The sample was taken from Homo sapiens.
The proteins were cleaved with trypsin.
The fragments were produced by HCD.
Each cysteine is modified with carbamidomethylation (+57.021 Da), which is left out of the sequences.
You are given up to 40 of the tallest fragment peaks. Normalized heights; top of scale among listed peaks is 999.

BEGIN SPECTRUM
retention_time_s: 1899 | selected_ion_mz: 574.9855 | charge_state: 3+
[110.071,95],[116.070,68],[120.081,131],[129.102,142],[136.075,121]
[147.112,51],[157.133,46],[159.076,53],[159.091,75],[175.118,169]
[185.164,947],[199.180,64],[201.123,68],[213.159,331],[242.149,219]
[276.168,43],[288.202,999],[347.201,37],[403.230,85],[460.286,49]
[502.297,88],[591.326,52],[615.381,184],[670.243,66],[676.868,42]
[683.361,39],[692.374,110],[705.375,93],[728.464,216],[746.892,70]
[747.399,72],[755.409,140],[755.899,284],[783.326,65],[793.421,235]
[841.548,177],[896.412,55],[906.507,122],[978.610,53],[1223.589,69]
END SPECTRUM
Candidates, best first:
1. IVTGGSDN[+0.9840]HLILVDLR, 99%
Molecular formula: C75H127N21O25
Calculated mass: 1721.9312 Da
Precursor error: +2.0 ppm
Cleavages seen: 10 of 15
Fragment annotation: Imm-H = 110.071, int. TG = 159.076, y1 = 175.118, a2 = 185.164, int. VT = 201.123, b2 = 213.159, y2 = 288.202, y3 = 403.230, y4 = 502.297, y5 = 615.381, y13++ = 705.375, y6 = 728.464, y14-H2O++ = 746.892, y14-H2O++ isotope = 747.399, y14++ = 755.899, y7 = 841.548, y8 = 978.610